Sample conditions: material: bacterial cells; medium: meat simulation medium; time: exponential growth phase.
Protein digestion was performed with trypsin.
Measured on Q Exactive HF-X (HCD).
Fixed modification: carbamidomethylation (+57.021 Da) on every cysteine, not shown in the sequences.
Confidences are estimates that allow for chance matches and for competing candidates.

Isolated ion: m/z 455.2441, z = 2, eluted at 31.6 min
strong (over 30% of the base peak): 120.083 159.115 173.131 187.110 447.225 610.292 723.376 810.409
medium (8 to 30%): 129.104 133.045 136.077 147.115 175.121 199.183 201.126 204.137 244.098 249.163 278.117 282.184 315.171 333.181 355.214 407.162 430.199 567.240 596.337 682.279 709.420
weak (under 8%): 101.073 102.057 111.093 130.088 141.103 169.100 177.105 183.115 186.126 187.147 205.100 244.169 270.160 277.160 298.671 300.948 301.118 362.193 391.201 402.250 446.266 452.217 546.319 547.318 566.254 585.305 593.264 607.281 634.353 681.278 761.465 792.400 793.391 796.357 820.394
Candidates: {"VSIYNEGK": "99%"}
Modified residues: none | Chemical formula: C40H64N10O14 | Precursor mass error: +14.6 ppm | Intensity explained: 72% | Cleavages seen: 7 of 7 | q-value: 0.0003 | Taxon: Carnobacterium maltaromaticum | Order taken from the database: none
Labelled peaks:
m/z 147.115: y1
m/z 204.137: y2
m/z 333.181: y3
m/z 447.225: y4
m/z 610.292: y5
m/z 723.376: y6
m/z 362.193: y6^2
m/z 810.409: y7
m/z 187.110: b2
m/z 129.104: y1-H2O
m/z 130.088: y1-NH3
m/z 186.126: y2-H2O
m/z 315.171: y3-H2O
m/z 430.199: y4-NH3
m/z 593.264: y5-NH3
m/z 792.400: y7-H2O
m/z 169.100: b2-H2O
m/z 282.184: b3-H2O
m/z 159.115: a2
m/z 173.131: internal SI-CO
m/z 183.115: internal SI-H2O
m/z 201.126: internal SI
m/z 244.098: internal NE
m/z 249.163: internal IY-CO
m/z 277.160: internal IY
m/z 278.117: internal YN
m/z 301.118: internal NEG
m/z 391.201: internal IYN
m/z 407.162: internal YNE
m/z 102.057: immonium E
m/z 136.077: immonium Y